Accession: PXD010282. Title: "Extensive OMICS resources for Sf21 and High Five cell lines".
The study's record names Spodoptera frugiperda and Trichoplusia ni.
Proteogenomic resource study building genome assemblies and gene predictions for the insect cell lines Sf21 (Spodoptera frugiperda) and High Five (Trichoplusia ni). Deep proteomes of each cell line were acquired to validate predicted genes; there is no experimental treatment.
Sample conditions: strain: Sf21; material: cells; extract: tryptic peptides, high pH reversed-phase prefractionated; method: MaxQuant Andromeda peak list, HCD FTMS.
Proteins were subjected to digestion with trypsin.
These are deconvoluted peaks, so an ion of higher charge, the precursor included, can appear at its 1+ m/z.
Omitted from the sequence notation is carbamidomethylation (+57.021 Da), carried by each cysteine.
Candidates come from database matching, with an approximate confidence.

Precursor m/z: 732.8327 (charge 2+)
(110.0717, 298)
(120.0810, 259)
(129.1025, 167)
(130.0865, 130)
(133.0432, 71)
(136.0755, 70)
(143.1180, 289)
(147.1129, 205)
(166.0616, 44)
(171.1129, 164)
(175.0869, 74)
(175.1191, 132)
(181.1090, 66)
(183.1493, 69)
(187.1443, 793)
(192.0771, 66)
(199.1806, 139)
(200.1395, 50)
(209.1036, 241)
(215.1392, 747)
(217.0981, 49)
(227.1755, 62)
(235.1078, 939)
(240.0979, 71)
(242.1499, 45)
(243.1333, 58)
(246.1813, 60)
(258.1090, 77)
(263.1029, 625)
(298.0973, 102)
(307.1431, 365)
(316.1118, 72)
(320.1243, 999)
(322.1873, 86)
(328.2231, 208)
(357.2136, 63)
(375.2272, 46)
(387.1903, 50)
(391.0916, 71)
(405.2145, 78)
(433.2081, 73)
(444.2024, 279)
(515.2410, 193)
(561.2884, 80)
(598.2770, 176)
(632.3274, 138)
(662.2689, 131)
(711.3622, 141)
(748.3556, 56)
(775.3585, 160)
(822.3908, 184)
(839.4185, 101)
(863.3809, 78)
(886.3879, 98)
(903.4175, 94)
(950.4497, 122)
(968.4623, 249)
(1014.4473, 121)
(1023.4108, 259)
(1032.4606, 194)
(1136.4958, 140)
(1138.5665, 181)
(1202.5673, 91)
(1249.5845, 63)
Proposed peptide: DFGLEQLM[+15.9949]AHCK
Match confidence: high
Calculated monoisotopic mass: 1463.6537 Da | Precursor mass error: -2.0 ppm | Intensity explained: 71% | From protein: Selenoprotein F (LOC118263809, A0A9R0EG55) | Order taken from the database: D1-F2
Marked peaks:
(110.0717, 298) (H immonium)
(120.0810, 259) (F immonium)
(129.1025, 167) (y1-H2O)
(130.0865, 130) (y1-NH3)
(133.0432, 71) (C(cam) immonium)
(136.0755, 70) (?)
(143.1180, 289) (int(GL-CO))
(147.1129, 205) (y1)
(166.0616, 44) (?)
(171.1129, 164) (int(GL))
(175.0869, 74) (?)
(175.1191, 132) (?)
(181.1090, 66) (int(AH-CO))
(183.1493, 69) (?)
(187.1443, 793) (?)
(192.0771, 66) (?)
(199.1806, 139) (?)
(200.1395, 50) (?)
(209.1036, 241) (int(AH))
(215.1392, 747) (int(LE-CO))
(217.0981, 49) (?)
(227.1755, 62) (?)
(235.1078, 939) (a2)
(240.0979, 71) (int(EQ-H2O))
(242.1499, 45) (int(QL))
(243.1333, 58) (int(LE))
(246.1813, 60) (?)
(258.1090, 77) (int(EQ))
(263.1029, 625) (b2)
(298.0973, 102) (int(HC))
(307.1431, 365) (y2)
(316.1118, 72) (?)
(320.1243, 999) (b3)
(322.1873, 86) (?)
(328.2231, 208) (?)
(357.2136, 63) (?)
(375.2272, 46) (?)
(387.1903, 50) (?)
(391.0916, 71) (?)
(405.2145, 78) (a4)
(433.2081, 73) (b4)
(444.2024, 279) (y3)
(515.2410, 193) (y4)
(561.2884, 80) (?)
(598.2770, 176) (y5-CH4SO)
(632.3274, 138) (?)
(662.2689, 131) (y5)
(711.3622, 141) (y6-CH4SO)
(748.3556, 56) (?)
(775.3585, 160) (y6)
(822.3908, 184) (?)
(839.4185, 101) (y7-CH4SO)
(863.3809, 78) (?)
(886.3879, 98) (y7-NH3)
(903.4175, 94) (y7)
(950.4497, 122) (?)
(968.4623, 249) (y8-CH4SO)
(1014.4473, 121) (y8-H2O)
(1023.4108, 259) (?)
(1032.4606, 194) (y8)
(1136.4958, 140) (?)
(1138.5665, 181) (y10-CH4SO)
(1202.5673, 91) (y10)
(1249.5845, 63) (?)